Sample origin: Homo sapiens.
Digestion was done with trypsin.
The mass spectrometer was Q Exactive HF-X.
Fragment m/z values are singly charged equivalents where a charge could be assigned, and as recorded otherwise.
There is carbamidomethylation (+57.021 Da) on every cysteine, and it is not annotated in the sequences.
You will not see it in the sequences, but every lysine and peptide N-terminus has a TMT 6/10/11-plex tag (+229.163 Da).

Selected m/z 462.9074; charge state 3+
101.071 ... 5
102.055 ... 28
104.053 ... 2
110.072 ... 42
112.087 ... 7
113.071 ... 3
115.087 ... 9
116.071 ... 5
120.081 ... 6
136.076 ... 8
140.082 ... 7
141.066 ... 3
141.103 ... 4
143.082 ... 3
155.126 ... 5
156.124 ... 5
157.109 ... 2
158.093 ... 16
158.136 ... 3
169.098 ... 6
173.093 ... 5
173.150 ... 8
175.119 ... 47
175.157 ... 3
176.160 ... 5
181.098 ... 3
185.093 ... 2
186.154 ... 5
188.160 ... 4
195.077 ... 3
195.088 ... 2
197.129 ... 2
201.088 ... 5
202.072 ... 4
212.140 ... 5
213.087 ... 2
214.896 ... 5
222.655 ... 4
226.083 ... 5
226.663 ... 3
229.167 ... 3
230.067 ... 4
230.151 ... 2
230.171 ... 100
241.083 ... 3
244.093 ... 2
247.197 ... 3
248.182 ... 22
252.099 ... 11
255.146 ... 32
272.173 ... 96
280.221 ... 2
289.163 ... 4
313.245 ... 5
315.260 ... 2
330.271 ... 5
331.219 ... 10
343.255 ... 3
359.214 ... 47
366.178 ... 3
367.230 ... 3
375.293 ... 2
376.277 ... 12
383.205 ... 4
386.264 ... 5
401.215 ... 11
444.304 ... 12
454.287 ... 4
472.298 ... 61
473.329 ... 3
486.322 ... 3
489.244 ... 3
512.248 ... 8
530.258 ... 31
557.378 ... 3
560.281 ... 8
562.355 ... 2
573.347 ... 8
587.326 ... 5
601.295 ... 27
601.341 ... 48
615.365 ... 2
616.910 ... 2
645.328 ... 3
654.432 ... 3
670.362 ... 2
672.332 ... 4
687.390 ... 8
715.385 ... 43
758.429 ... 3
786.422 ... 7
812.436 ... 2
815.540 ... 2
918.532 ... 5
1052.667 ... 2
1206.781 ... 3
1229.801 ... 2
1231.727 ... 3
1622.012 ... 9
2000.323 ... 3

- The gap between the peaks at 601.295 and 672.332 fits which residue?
  The observed gap, 71.037, agrees with the residue mass of alanine (A), 71.037.

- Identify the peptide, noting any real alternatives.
  EIENAAEEPR
Conf.: 99%

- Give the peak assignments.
  * 102.055 = imm. E
* 112.087 = imm. R-NH3
* 115.087 = internal-AA-CO
* 143.082 = internal-AA
* 157.109 = y1-H2O
* 158.093 = y1-NH3
* 173.093 = internal-AE-CO
* 175.119 = y1
* 201.088 = internal-AE
* 226.083 = internal-EN-H2O
* 230.171 = cleaved tag
* 244.093 = internal-EN
* 255.146 = y2-NH3
* 272.173 = y2
* 331.219 = a1
* 359.214 = b1
* 383.205 = y3-H2O
* 401.215 = y3
* 444.304 = a2
* 454.287 = b2-H2O
* 472.298 = b2
* 512.248 = y4-H2O
* 530.258 = y4
* 573.347 = a3
* 601.295 = y5
* 601.341 = b3
* 672.332 = y6
* 687.390 = a4
* 715.385 = b4
* 758.429 = a5
* 786.422 = b5